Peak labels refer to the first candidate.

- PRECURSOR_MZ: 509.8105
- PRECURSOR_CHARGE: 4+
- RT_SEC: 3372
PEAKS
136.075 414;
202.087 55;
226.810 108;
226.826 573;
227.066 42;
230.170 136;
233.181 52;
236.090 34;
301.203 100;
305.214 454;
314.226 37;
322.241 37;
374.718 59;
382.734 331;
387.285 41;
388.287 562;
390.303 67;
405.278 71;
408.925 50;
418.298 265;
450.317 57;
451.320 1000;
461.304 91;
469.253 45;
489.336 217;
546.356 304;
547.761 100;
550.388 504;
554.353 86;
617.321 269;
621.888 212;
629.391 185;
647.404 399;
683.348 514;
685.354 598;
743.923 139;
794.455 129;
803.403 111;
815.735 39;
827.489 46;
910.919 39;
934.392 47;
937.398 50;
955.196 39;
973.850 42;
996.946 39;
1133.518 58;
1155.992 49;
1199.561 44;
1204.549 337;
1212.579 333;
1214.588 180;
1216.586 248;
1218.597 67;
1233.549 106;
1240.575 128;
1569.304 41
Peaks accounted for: y1 +K[+304.2071] = 451.32 | y2 +V = 550.39 | y4 +ED = 794.46 | b1 +[+304.2071]-L = 418.30 | b2 +A = 489.34 | b3 +G = 546.36 | b4 +T = 647.40 | b6++ +YK[+304.2071] = 621.89 | b8++ +ED = 743.92 | b4-H2O = 629.39 | a1 = 390.30 | imm Y = 136.08 | whole tag = 305.21
Interpretation: [+304.2071]-LAGTYK[+304.2071]EDVK[+304.2071]
P(correct): 0.99
Mods: a TMTpro tag on the N-terminus, a TMTpro tag on K6 and a TMTpro tag on K10
Bond coverage: 7 of 9
From protein: Dienelactone hydrolase family protein (Bd0982, Q6MP81)
Residues: 101-110
Organism: Bdellovibrio bacteriovorus

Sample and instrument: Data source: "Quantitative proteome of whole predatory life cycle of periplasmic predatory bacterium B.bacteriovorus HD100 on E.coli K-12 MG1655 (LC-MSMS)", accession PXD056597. Organism: Bdellovibrio bacteriovorus HD100. Conditions of this sample: strain: HD100 and K-12 MG1655; material: cell pellet; genotype: wild type; medium: Ca/HEPES buffer. The protease used was trypsin. Acquired on Orbitrap Fusion Lumos.